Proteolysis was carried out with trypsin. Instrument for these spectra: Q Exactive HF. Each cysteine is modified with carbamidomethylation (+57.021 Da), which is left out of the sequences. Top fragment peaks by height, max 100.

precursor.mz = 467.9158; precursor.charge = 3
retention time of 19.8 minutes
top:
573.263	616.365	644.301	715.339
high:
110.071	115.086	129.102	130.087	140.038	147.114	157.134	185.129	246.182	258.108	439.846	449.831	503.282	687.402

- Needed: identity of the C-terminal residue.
  K = lysine.

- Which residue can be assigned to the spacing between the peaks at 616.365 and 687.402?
  The difference is 71.037, which corresponds to alanine (A), residue mass 71.037.

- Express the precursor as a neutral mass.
  1400.726 Da, i.e. (m/z − 1.00728) × 3.

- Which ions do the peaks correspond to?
  m/z 147.114: y1
m/z 246.182: y2
m/z 503.282: y4
m/z 616.365: y5
m/z 687.402: y6
m/z 573.263: b5
m/z 644.301: b6
m/z 715.339: b7
m/z 129.102: y1-H2O
m/z 130.087: y1-NH3
m/z 157.134: int. AI-CO
m/z 185.129: int. AI
m/z 258.108: int. EQ

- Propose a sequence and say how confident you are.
  - ERSAEAAAIEQVK, 99%

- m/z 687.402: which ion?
  m/z 687.402 is identified as y6, representing the last 6 residues (AIEQVK), charge 1+.

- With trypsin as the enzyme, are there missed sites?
  The sequence shows 1: after R2.

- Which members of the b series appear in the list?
  b5, b6 and b7.